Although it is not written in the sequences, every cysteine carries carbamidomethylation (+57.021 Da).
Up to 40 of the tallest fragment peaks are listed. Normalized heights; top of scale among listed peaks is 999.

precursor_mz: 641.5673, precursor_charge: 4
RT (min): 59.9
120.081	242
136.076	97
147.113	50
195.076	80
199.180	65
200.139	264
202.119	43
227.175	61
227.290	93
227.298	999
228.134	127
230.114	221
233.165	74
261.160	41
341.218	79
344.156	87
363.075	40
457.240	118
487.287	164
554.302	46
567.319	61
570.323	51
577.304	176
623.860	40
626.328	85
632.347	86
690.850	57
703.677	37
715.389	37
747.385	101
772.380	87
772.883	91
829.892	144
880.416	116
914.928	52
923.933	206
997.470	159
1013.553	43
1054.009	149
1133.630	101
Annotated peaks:
200.14	NI-CO internal
120.08	F immonium
230.11	b(2)+
923.93	y(16)++
487.29	y(5)+
997.47	y(17)++
1054.01	y(18)++
829.89	y(14)++
228.13	NI internal
457.24	b(4)+
880.42	y(15)++
136.08	Y immonium
772.88	y(13)++ isotope
344.16	b(3)+
772.38	y(13)++
626.33	y(11)++
341.22	NIL internal
233.17	LF-CO internal
199.18	IL-CO internal
227.18	IL internal
690.85	y(12)++
914.93	y(16)-H2O++
570.32	b(5)+
147.11	y(1)+
202.12	a(2)+
261.16	LF internal
Best match: TQNILFSTDYETHEFHLPSGVK
Confidence: very strong, 99%
Other contenders: none found
Modified residues: none
Calculated monoisotopic mass: 2562.2391 Da
Error: +0.4 ppm
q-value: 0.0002
Organism: Homo sapiens
Neutral mass: 2562.240 Da
Residues the ladder does not order: T1-Q2, T12-L17, P18-V21

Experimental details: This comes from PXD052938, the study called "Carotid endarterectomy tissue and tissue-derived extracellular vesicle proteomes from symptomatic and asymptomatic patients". Species sampled: Homo sapiens. Digested with trypsin. Instrument used: Orbitrap Exploris 480. Fragmentation used: HCD.